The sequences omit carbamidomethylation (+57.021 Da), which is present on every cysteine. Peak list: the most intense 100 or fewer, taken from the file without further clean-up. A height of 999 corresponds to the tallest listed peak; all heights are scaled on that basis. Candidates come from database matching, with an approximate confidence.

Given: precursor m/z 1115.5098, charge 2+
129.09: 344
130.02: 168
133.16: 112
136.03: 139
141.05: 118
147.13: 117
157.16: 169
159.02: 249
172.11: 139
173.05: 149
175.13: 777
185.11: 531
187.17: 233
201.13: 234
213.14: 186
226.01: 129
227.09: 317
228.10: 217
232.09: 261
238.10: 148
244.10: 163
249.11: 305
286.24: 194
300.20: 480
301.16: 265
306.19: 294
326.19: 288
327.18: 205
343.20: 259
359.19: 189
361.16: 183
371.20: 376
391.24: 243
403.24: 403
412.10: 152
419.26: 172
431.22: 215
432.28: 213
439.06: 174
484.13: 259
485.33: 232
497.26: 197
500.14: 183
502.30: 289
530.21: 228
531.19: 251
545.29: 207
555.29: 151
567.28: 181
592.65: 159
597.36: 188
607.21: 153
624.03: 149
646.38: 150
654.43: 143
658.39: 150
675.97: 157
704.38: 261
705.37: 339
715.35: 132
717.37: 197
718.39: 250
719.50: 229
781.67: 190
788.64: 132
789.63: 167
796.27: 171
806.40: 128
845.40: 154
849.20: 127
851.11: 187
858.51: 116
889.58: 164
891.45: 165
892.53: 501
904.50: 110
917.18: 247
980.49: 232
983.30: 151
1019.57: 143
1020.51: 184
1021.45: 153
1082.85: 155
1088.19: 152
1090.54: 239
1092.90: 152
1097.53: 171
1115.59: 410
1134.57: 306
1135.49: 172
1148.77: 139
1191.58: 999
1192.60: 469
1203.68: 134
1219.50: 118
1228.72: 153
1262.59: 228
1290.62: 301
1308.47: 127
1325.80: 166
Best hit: TFGIETMCVGGGQGMAMVVER (confidence 99%)
Monoisotopic mass: 2229.0051 Da; Precursor mass error: -0.0 ppm; Backbone bonds with an ion: 12 of 20; Species: Mycolicibacterium smegmatis; Precursor neutral mass: 2229.005 Da
Annotated peaks: 157.16 [y1-H2O], 175.13 [y1], 249.11 [b2], 306.19 [b3], 391.24 [a4], 403.24 [y3], 419.26 [b4], 502.30 [y4], 704.38 [y6], 892.53 [y8], 1020.51 [y9], 1134.57 [y11], 1191.58 [y12], 1192.60 [y12 isotope], 1290.62 [y13]

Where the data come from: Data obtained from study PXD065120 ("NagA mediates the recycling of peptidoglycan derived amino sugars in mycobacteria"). The sample was sourced from Mycolicibacterium smegmatis. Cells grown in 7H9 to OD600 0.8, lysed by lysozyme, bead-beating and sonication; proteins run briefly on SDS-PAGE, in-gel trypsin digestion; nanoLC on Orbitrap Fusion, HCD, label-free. Experimental condition: material: whole cells; medium: Middlebrook 7H9; time: mid-exponential phase (OD600 0.8); genotype: nagA deletion mutant. Digestion enzyme: trypsin. Mass spectrometer: Orbitrap Fusion. Expect fragment mass errors of up to 0.5 m/z.